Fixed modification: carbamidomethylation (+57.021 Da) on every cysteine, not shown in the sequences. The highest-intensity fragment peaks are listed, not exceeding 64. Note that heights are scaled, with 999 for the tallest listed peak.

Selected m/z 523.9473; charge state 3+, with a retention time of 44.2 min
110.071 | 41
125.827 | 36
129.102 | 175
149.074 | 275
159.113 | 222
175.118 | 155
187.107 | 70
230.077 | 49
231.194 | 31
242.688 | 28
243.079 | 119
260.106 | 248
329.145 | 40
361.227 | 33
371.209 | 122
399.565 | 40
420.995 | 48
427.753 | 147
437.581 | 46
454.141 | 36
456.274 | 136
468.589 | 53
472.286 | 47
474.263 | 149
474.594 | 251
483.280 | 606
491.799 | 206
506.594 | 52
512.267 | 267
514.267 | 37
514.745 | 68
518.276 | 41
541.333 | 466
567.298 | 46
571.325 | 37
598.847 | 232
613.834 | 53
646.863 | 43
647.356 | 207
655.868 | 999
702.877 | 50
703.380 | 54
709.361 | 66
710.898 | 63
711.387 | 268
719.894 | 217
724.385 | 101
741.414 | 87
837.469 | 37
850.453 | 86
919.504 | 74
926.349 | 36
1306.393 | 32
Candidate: MQNDVKLPQGQRR, almost certain, 99%
Calculated monoisotopic mass: 1568.8205 Da
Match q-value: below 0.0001
From protein: Mitochondrial dicarboxylate carrier (SLC25A10, Q9UBX3)
Location: 127-139
Protein's organism: Homo sapiens
Precursor neutral mass: 1568.820 Da
Fragment ions:
175.118: y1
230.077: int(ND)
243.079: b2-17
260.106: b2
329.145: int(NDV)
371.209: y6(2+)
399.565: y10(3+)
427.753: y7(2+)
437.581: y11(3+)
491.799: y8(2+)
518.276: prec-17(3+)
541.333: y9(2+)
567.298: int(PQGQR)
598.847: y10(2+)
646.863: y11-18(2+)
647.356: y11-17(2+)
655.868: y11(2+)
710.898: y12-18(2+)
711.387: y12-17(2+)
719.894: y12(2+)
724.385: y6-17
741.414: y6
837.469: y7-17

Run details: Species in the dataset: Homo sapiens and Mus musculus. The proteins were cleaved with trypsin. Measured on Q Exactive.